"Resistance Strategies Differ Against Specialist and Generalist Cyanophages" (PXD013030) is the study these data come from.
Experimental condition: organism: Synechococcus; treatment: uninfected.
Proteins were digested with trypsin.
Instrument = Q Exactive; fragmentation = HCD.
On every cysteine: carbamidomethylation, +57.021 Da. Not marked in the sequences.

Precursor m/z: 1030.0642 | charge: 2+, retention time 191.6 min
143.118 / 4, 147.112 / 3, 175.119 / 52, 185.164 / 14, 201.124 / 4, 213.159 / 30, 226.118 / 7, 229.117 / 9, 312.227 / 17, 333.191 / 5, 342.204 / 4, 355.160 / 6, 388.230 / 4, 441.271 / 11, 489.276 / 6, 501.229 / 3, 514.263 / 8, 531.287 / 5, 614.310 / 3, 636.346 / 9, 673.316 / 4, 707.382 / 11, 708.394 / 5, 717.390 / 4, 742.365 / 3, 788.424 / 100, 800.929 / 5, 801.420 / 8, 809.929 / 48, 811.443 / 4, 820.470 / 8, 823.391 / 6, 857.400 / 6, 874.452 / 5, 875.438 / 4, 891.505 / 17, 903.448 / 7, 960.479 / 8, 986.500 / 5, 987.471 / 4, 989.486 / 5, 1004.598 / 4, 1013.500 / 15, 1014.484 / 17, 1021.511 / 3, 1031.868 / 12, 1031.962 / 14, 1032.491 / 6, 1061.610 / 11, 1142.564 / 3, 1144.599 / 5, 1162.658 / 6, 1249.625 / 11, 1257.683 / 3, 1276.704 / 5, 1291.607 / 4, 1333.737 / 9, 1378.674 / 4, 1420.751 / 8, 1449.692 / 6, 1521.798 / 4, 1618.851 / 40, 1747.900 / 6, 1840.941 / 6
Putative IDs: {"VIVEPTSGNTGIALAFTAAAR": "99%"}
Molecular formula: C91H151N25O29
Precursor mass error: +1.4 ppm
Share of listed intensity explained: 54%
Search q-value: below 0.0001
Measured neutral mass: 2058.114 Da
Residues the ladder does not order: V1-I2
Peak assignments:
143.118 / 4 (n/a), 147.112 / 3 (n/a), 175.119 / 52 (y1), 185.164 / 14 (a2), 201.124 / 4 (int(VE-CO)), 213.159 / 30 (b2), 226.118 / 7 (n/a), 229.117 / 9 (int(VE)), 312.227 / 17 (b3), 333.191 / 5 (n/a), 342.204 / 4 (int(IVE)), 355.160 / 6 (n/a), 388.230 / 4 (y4), 441.271 / 11 (b4), 489.276 / 6 (y5), 501.229 / 3 (n/a), 514.263 / 8 (n/a), 531.287 / 5 (n/a), 614.310 / 3 (n/a), 636.346 / 9 (y6), 673.316 / 4 (n/a), 707.382 / 11 (y7), 708.394 / 5 (b7-H2O), 717.390 / 4 (n/a), 742.365 / 3 (n/a), 788.424 / 100 (n/a), 800.929 / 5 (y17-H2O²⁺), 801.420 / 8 (y17-NH3²⁺), 809.929 / 48 (y17²⁺), 811.443 / 4 (n/a), 820.470 / 8 (y8), 823.391 / 6 (n/a), 857.400 / 6 (n/a), 874.452 / 5 (y18²⁺), 875.438 / 4 (n/a), 891.505 / 17 (y9), 903.448 / 7 (n/a), 960.479 / 8 (n/a), 986.500 / 5 (n/a), 987.471 / 4 (n/a), 989.486 / 5 (n/a), 1004.598 / 4 (y10), 1013.500 / 15 (n/a), 1014.484 / 17 (n/a), 1021.511 / 3 (n/a), 1031.868 / 12 (n/a), 1031.962 / 14 (n/a), 1032.491 / 6 (n/a), 1061.610 / 11 (y11), 1142.564 / 3 (n/a), 1144.599 / 5 (n/a), 1162.658 / 6 (y12), 1249.625 / 11 (n/a), 1257.683 / 3 (n/a), 1276.704 / 5 (y13), 1291.607 / 4 (n/a), 1333.737 / 9 (y14), 1378.674 / 4 (n/a), 1420.751 / 8 (y15), 1449.692 / 6 (n/a), 1521.798 / 4 (y16), 1618.851 / 40 (y17), 1747.900 / 6 (y18), 1840.941 / 6 (n/a)